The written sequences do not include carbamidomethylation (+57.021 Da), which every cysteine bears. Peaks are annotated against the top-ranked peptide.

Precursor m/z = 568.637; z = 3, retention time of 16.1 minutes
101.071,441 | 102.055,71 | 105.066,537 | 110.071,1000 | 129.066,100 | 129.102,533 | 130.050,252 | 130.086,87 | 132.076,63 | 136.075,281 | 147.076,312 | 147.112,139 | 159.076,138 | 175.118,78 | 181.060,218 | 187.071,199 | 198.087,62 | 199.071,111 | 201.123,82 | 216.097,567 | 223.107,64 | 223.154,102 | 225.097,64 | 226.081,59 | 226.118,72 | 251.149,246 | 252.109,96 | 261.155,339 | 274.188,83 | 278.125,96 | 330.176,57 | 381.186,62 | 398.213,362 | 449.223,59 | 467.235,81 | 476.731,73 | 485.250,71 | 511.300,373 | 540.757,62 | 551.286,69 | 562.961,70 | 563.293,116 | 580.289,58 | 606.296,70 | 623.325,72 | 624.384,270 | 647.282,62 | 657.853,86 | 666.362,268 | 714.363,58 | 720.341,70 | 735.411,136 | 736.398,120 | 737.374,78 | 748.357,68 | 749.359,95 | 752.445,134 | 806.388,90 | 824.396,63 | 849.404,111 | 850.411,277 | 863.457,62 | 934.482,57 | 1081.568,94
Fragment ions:
147.11: y1
261.16: y2
398.21: y3
511.30: y4
624.38: y5
752.45: y6
1081.57: y10
666.36: y12 2+
623.33: b5
737.37: b7
824.40: b8
476.73: b9 2+
540.76: b10 2+
129.10: y1-H2O
130.09: y1-NH3
381.19: y3-NH3
735.41: y6-NH3
657.85: y12-NH3 2+
199.07: b2-H2O
606.30: b5-NH3
720.34: b7-NH3
806.39: b8-H2O
562.96: p-NH3 3+
198.09: internal SQ-H2O
216.10: internal SQ
223.15: internal HL-CO
251.15: internal HL
252.11: internal HN
101.07: imm(Q)
110.07: imm(H)
563.29: p-NH3 3+ isotope
Interpretation: SQ(deam)RHLGGSQQLLHNK (confidence 90%); or SQR(cit)HLGGSQQLLHNK (confidence 5%)
From protein: Semenogelin-1 (SEMG1, P04279)
Position in protein: 96-110
Protein's organism: Homo sapiens
Measured neutral mass: 1702.889 Da
Order not fixed by the main ion series: S1-R3, H4-L5

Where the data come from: The sample was taken from Homo sapiens. Recorded for this sample: material: ejaculated spermatozoa. Proteolytic enzyme: trypsin. Tandem mass spectra were obtained by HCD.